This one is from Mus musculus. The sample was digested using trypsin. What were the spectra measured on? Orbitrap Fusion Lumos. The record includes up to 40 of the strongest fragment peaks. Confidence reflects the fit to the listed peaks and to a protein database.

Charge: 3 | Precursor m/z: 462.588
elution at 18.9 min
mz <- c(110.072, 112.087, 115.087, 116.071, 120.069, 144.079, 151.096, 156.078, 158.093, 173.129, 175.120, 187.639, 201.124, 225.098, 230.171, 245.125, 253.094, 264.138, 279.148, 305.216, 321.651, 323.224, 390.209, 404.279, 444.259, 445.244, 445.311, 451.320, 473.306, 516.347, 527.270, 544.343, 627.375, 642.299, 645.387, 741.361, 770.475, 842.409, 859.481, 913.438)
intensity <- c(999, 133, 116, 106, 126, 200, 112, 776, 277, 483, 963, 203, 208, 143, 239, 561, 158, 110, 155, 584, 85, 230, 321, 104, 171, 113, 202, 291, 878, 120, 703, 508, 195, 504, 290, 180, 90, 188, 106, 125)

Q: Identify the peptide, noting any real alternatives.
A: [TMTpro]-PAATVDHSQR (almost certain)

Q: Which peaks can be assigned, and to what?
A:
Imm-H: 110.07
Imm-R-NH3: 112.09
y1-NH3: 158.09
internal TV-CO: 173.13
y1: 175.12
internal TV: 201.12
internal HS: 225.10
internal DH: 253.09
y4++: 264.14
cleaved tag: 305.22
y5++: 321.65
y3: 390.21
a2: 445.31
b2: 473.31
a3: 516.35
y4: 527.27
b3: 544.34
b4-H2O: 627.38
y5: 642.30
b4: 645.39
y6: 741.36
y7: 842.41
b6: 859.48
y8: 913.44

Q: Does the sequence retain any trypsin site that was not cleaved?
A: Zero.